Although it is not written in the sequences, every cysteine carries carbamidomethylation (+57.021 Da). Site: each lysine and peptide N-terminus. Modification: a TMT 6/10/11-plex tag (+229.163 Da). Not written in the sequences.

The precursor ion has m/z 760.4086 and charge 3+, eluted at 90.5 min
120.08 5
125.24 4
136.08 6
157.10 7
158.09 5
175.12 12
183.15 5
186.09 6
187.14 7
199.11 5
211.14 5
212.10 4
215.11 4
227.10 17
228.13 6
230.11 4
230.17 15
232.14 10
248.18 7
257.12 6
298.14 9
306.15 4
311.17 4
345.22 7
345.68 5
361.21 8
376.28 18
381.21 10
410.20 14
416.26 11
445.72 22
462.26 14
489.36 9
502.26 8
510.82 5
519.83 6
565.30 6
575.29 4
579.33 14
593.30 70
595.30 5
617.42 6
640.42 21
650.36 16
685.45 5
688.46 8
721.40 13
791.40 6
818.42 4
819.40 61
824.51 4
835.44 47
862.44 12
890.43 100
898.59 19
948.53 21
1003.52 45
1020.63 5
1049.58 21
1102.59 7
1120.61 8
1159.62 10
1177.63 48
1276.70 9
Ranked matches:
1) MTMPEALVGATINAAYALGR	very strong
Calculated mass: 2278.2016 Da
Share of listed intensity explained: 77%
Bond coverage: 18 of 19
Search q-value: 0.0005
From protein: imidazolonepropionase (AMDHD1, A0A8C5BJS9)
Peaks accounted for: b6 = 890.43 | b3 = 593.30 | b5 = 819.40 | y12 = 1177.63 | y8 = 835.44 | b7 = 1003.52 | y9 = 948.53 | y10 = 1049.58 | int. PE = 227.10 | y6 = 650.36 | whole tag = 230.17 | b2 = 462.26 | y5 = 579.33 | y7 = 721.40 | y1 = 175.12 | a6 = 862.44 | y4 = 416.26 | b9 = 1159.62 | y2 = 232.14 | int. PEA = 298.14 | y13 = 1276.70 | y11 = 1120.61 | b1 = 361.21 | b8 = 1102.59 | int. VG = 157.10 | y3 = 345.22 | a3 = 565.30 | int. NAA = 257.12 | a5 = 791.40 | int. IN = 228.13 | int. NA = 186.09 | immonium Y = 136.08 | y1-NH3 = 158.09 | int. PE-CO = 199.11 | y8-NH3 = 818.42 | int. AAY = 306.15 | int. GAT-H2O = 212.10 | y2-NH3 = 215.11 | int. GAT = 230.11 | b3-H2O = 575.29

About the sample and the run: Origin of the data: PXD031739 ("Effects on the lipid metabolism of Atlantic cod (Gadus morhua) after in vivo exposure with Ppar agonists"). This one is from Gadus morhua. Experimental condition: material: liver. The proteins had been digested by trypsin. Data were collected with HCD fragmentation on Q Exactive.